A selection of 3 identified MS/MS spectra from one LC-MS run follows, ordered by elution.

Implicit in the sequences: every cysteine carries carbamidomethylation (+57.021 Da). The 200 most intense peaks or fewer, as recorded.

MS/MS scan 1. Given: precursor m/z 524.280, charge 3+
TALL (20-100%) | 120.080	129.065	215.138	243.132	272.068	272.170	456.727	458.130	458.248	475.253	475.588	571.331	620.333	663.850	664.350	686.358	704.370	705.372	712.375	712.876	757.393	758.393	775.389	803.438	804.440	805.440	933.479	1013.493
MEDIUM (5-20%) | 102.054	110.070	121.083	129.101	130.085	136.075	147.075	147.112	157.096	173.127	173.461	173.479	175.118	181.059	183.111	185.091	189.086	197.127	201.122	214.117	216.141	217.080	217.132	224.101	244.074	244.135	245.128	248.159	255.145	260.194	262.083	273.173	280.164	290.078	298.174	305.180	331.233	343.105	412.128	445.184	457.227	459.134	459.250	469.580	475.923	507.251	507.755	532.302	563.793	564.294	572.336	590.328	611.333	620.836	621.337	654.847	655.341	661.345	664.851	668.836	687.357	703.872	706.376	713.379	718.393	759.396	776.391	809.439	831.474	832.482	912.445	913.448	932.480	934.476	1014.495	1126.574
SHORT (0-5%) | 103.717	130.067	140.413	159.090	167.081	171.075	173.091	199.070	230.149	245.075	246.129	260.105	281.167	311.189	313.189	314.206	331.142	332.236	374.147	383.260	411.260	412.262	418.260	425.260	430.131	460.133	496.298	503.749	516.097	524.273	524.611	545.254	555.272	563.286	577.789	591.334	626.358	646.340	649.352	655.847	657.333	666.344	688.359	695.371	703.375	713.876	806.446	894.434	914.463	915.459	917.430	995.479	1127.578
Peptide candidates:
* FPSLLTHNENLGTK (very strong, 99%)
Modifications: none; Elemental formula: C70H111N19O22; Protein match: Large ribosomal subunit protein uL1 (ROHU_018533, A0A498NF37); Location: 1201-1214
Assignments: 147.112 y1, 248.159 y2, 305.180 y3, 418.260 y4, 532.302 y5, 661.345 y6, 775.389 y7, 912.445 y8, 456.727 y8++, 1013.493 y9, 507.251 y9++, 1126.574 y10, 563.793 y10++, 620.333 y11++, 663.850 y12++, 712.375 y13++, 475.253 y13+++, 245.128 b2, 129.101 y1-H2O, 130.085 y1-NH3, 230.149 y2-H2O, 201.122 y4-NH3++, 894.434 y8-H2O, 995.479 y9-H2O, 555.272 y10-NH3++, 611.333 y11-H2O++, 654.847 y12-H2O++, 703.375 y13-H2O++, 217.132 a2, 524.273 p+++, 280.164 PSL-H2O internal, 298.174 PSL internal, 314.206 SLL internal, 411.260 PSLL internal, 102.054 imm E, 110.070 imm H, 120.080 imm F, 121.083 imm F isotope, 246.129 b2 isotope, 457.227 y8++ isotope, 475.588 y13+++ isotope, 475.923 y13+++ 2nd isotope, 507.755 y9++ isotope, 524.611 p+++ isotope, 564.294 y10++ isotope, 620.836 y11++ isotope, 621.337 y11++ 2nd isotope, 664.350 y12++ isotope, 664.851 y12++ 2nd isotope, 712.876 y13++ isotope, 713.379 y13++ 2nd isotope, 713.876 y13++ 3rd isotope, 776.391 y7 isotope, 913.448 y8 isotope, 1014.495 y9 isotope, 1127.578 y10 isotope
Likely co-fragmented peptide: LEVNMQALK, 2+, precursor 523.29. Ions: 243.132 b2, 260.194 y2, 331.233 y3, 590.328 y5, 704.370 y6, 803.438 y7, 932.480 y8

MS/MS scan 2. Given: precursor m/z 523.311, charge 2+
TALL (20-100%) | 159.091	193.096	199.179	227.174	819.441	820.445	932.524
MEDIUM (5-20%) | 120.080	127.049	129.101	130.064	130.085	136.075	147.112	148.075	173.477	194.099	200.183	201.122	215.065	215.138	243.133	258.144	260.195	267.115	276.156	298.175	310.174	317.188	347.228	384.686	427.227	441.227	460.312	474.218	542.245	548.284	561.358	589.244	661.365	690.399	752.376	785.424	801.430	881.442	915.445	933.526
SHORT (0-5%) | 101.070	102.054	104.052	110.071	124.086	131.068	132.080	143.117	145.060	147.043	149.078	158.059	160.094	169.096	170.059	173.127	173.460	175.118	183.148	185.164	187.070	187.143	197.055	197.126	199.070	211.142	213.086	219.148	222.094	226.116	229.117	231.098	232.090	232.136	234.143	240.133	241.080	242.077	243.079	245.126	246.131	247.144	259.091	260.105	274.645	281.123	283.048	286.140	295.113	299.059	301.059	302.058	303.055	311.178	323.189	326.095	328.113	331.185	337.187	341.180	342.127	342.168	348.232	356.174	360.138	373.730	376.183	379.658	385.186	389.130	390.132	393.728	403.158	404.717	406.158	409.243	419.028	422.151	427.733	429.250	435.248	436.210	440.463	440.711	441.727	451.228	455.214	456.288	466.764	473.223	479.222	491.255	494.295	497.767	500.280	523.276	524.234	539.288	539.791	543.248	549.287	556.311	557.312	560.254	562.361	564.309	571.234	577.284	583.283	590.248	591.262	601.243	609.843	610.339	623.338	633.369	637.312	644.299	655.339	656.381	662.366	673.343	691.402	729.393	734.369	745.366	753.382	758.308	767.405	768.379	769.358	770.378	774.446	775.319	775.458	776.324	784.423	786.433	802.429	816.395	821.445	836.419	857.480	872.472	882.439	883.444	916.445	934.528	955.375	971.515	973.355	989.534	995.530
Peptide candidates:
* IIEETLSLK (very strong, 99%)
Modifications: none; Elemental formula: C47H84N10O16; Protein match: Arp2/3 complex 34 kDa subunit (H4Q32_008561, A0ABQ8MDC7); Location: 10-18
Assignments: 147.112 y1, 260.195 y2, 347.228 y3, 460.312 y4, 561.358 y5, 690.399 y6, 819.441 y7, 932.524 y8, 466.764 y8++, 227.174 b2, 129.101 y1-H2O, 130.085 y1-NH3, 337.187 y6-NH3++, 801.430 y7-H2O, 199.179 a2, 342.127 EET-H2O internal, 360.138 EET internal, 473.223 IEET internal, 102.054 imm E, 200.183 a2 isotope, 348.232 y3 isotope, 562.361 y5 isotope, 691.402 y6 isotope, 802.429 y7-H2O isotope, 820.445 y7 isotope, 821.445 y7 2nd isotope, 933.526 y8 isotope, 934.528 y8 2nd isotope

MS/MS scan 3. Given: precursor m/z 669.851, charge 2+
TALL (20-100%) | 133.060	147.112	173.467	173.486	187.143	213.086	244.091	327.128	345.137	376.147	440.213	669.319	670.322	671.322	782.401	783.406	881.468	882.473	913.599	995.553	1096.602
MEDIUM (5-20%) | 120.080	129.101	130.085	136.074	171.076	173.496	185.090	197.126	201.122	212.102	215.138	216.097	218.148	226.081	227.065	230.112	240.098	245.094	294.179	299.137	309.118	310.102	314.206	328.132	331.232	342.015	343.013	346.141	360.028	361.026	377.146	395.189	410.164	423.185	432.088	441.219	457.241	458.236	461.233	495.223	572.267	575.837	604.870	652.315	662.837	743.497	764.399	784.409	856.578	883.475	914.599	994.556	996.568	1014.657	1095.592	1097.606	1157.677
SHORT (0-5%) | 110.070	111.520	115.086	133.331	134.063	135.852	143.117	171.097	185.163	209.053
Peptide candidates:
* DQTLVLPDYFK (very strong, 99%)
Modifications: none; Elemental formula: C63H95N13O19; Protein match: BTB POZ domain-containing KCTD12-like protein (ROHU_013658, A0A498LBV4); Location: 78-88
Assignments: 147.112 y1, 294.179 y2, 457.241 y3, 572.267 y4, 782.401 y6, 881.468 y7, 994.556 y8, 1095.592 y9, 244.091 b2, 345.137 b3, 129.101 y1-H2O, 130.085 y1-NH3, 764.399 y6-H2O, 226.081 b2-H2O, 227.065 b2-NH3, 327.128 b3-H2O, 440.213 b4-H2O, 216.097 a2, 185.090 PD-CO internal, 187.143 TL-CO internal, 197.126 TL-H2O internal, 212.102 QT-H2O internal, 213.086 PD internal, 215.138 TL internal, 230.112 QT internal, 314.206 TLV internal, 376.147 PDY internal, 120.080 imm F, 136.074 imm Y, 245.094 b2 isotope, 328.132 b3-H2O isotope, 346.141 b3 isotope, 377.146 PDY internal isotope, 441.219 b4-H2O isotope, 783.406 y6 isotope, 784.409 y6 2nd isotope, 995.553 y8 isotope

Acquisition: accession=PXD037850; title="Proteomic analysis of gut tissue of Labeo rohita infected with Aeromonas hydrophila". Sample from Labeo rohita. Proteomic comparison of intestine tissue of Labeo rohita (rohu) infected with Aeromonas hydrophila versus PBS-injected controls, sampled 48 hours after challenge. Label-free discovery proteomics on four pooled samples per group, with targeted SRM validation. The sample: material: intestine tissue; treatment: vehicle (PBS injection); time: 48 hours post infection. The digestion used trypsin. Acquisition details: instrument Orbitrap Fusion, fragmentation HCD.